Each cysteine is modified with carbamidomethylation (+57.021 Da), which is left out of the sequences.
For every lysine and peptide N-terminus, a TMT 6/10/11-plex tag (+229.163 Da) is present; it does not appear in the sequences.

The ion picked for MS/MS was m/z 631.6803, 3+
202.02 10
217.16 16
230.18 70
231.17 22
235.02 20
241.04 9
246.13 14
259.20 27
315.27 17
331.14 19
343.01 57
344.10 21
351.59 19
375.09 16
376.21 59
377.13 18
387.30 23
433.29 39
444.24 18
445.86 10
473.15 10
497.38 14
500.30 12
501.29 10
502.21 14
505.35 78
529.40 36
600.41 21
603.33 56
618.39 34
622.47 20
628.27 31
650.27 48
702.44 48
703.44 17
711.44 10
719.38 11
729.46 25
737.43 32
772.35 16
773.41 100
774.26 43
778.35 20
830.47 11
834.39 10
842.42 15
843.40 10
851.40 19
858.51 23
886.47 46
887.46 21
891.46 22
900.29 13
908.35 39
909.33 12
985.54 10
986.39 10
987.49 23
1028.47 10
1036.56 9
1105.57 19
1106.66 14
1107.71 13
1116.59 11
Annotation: y2²⁺ 217.16, y1 376.21, y1 M+1 377.13, y2 433.29, b7²⁺ 444.24, y7-H2O²⁺ 445.86, b3 502.21, b4 603.33, b11²⁺ 622.47, y4 650.27, b5 702.44, b5 M+1 703.44, y5-H2O 719.38, y5 737.43, b6 773.41, b6 M+1 774.26, y6-NH3 834.39, y6 851.40, b7 886.47, b7 M+1 887.46, y7 908.35, y7 M+1 909.33, b8 985.54
Best candidate: SGQTVALVGNSGCGK
Match confidence: very strong, 99%
Lower-ranked matches: nothing close
Mods: only the fixed ones | Calculated monoisotopic mass: 1892.0191 Da | Cleavages seen: 11 of 14 | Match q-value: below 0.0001 | Neutral mass: 1892.019 Da | Residues the ladder does not order: S1-Q3, G12-C13

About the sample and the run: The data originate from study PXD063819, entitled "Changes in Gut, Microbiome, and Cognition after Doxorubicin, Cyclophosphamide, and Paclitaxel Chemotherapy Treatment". The sample was prepared from Mus musculus. Digestion of the proteins employed trypsin. MS used: Orbitrap Eclipse. Fragment m/z values are accurate only to about 0.5.